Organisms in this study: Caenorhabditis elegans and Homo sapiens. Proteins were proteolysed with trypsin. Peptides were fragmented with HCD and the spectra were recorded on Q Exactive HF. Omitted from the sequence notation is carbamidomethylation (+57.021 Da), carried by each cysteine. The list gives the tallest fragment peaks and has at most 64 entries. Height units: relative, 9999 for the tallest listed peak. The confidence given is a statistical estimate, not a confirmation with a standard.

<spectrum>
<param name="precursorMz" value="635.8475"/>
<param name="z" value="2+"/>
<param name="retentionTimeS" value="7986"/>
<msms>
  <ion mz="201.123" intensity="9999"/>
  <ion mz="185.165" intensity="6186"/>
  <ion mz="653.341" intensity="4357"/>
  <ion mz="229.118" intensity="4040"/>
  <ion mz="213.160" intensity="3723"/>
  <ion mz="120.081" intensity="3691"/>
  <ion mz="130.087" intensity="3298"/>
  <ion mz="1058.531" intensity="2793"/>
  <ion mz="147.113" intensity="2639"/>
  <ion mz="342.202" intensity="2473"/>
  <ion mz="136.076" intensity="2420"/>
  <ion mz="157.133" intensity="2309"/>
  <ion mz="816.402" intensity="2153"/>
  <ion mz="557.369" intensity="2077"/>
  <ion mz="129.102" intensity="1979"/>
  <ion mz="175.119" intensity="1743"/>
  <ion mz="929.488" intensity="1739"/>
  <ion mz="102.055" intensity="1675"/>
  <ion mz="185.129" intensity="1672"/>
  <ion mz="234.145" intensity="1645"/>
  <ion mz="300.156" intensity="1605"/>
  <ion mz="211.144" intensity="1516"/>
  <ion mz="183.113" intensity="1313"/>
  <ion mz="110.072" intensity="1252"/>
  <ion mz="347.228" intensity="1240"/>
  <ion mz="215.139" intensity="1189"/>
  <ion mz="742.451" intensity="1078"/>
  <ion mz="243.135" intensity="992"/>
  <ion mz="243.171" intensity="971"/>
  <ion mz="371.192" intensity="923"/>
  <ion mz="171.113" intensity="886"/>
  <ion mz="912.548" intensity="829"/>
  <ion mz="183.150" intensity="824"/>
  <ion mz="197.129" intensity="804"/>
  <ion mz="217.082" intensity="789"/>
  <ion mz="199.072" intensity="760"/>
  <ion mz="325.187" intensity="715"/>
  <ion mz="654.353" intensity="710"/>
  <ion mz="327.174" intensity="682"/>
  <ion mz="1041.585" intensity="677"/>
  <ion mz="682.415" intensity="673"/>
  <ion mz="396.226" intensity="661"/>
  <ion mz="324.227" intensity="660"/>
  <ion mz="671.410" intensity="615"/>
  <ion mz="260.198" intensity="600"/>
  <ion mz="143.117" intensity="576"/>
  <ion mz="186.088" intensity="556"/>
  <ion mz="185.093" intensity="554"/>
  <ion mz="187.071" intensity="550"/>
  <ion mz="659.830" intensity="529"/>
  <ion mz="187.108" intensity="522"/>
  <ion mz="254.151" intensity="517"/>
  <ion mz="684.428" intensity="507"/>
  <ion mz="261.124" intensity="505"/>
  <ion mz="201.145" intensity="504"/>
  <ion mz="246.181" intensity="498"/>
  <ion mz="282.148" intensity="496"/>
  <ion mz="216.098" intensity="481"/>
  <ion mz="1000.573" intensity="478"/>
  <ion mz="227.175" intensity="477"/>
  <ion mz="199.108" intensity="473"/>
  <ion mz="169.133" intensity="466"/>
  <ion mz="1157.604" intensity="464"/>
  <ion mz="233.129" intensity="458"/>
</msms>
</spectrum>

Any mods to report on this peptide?
None to report.

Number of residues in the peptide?
A total of 10 residues.

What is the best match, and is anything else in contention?
IVELYPYFAR (confidence 0.99)

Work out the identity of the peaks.
y1	175.119
y5	653.341
y5^2+	327.174
y6	816.402
y7	929.488
y8	1058.531
y9	1157.604
b2	213.160
b3	342.202
a2	185.165
Imm-E	102.055
Imm-F	120.081
Imm-Y	136.076
Probable second peptide in the scan: DLEGLANPIISK/2 at m/z 635.36, with y1 147.113, b2 229.118, y2 234.145, y3 347.228, y5 557.369, y6 671.410, y7 742.451, y9 912.548